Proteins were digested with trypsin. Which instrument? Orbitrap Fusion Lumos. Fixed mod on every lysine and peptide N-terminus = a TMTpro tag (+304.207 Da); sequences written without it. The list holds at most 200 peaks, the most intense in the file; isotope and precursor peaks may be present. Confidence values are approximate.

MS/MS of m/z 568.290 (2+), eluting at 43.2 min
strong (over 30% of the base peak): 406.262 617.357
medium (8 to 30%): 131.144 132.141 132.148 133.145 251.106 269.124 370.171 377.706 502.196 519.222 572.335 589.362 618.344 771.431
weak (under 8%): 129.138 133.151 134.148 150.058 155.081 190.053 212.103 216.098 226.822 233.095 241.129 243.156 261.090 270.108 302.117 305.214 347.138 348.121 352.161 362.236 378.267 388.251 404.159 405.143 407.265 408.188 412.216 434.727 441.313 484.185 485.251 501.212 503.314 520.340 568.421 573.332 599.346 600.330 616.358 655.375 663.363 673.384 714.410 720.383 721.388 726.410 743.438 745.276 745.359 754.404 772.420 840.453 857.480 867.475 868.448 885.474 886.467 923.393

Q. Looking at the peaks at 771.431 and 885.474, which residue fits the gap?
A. The separation is 114.043, consistent with asparagine (N) at residue mass 114.043.

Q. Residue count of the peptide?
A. 8 residues long.

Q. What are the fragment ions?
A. 129.138 = reporter ion | 131.144 = reporter ion | 132.141 = reporter ion | 132.148 = reporter ion | 133.145 = reporter ion | 133.151 = reporter ion | 134.148 = reporter ion | 150.058 = y(1) | 155.081 = internal PG | 212.103 = internal PN | 216.098 = internal NT | 233.095 = y(2)-H2O | 251.106 = y(2) | 269.124 = internal NPG | 305.214 = tag ion | 347.138 = y(3)-H2O | 348.121 = y(3)-NH3 | 370.171 = internal PGNT | 378.267 = a(1) | 404.159 = y(4)-H2O | 405.143 = y(4)-NH3 | 406.262 = b(1) | 407.265 = b(1) isotope | 501.212 = y(5)-H2O | 502.196 = y(5)-NH3 | 503.314 = b(2) | 519.222 = y(5) | 589.362 = a(3) | 599.346 = b(3)-H2O | 600.330 = b(3)-NH3 | 617.357 = b(3) | 714.410 = b(4) | 743.438 = a(5) | 754.404 = b(5)-NH3 | 771.431 = b(5) | 857.480 = a(6) | 868.448 = b(6)-NH3 | 885.474 = b(6)

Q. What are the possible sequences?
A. TPNPGNTM (0.99)

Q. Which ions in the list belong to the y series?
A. y1, y2 and y5.

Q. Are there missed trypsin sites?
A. Zero missed sites.

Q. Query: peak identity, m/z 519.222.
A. m/z 519.222: y(5), the last 5 residues (PGNTM), charge 1+.

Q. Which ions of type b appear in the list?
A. b1, b2, b3, b4, b5 and b6.